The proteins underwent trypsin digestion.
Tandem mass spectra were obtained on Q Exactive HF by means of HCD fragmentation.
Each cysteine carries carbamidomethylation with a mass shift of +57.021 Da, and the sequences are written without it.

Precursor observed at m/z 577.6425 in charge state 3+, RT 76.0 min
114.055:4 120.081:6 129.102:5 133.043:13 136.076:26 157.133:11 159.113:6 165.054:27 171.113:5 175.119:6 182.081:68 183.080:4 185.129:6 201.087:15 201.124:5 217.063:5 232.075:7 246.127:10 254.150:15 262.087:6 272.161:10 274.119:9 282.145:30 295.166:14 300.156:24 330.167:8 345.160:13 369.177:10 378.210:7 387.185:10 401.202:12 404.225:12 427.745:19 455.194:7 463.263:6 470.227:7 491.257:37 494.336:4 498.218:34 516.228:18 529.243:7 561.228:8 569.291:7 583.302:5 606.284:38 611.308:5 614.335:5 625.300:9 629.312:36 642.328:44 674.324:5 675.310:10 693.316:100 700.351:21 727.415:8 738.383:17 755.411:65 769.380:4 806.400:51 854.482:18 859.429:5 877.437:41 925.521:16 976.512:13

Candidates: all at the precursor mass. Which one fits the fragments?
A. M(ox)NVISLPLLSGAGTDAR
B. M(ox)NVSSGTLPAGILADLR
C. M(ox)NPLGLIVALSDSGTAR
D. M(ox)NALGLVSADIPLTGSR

C. The number of matched b and y ions is 2 for A, 2 for B, 14 for C and 2 for D.

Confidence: 99%
Assigned peaks: y1 at 175.119 | y4 at 404.225 | y5 at 491.257 | y6 at 606.284 | y7 at 693.316 | y8 at 806.400 | y9 at 877.437 | y10 at 976.512 | b2 at 262.087 | b5 at 529.243 | b6 at 642.328 | b7 at 755.411 | b8 at 854.482 | b9 at 925.521 | y7-H2O at 675.310 | y9-H2O at 859.429 | b4-NH3 at 455.194 | b6-NH3 at 625.300 | b7-NH3 at 738.383 | a6 at 614.335 | a7 at 727.415 | internal-AL-CO at 157.133 | internal-LG at 171.113 | internal-AL at 185.129 | internal-LS at 201.124 | internal-ALS-H2O at 254.150 | internal-ALS at 272.161 | internal-ALSD at 387.185 | internal-PLGLI at 494.336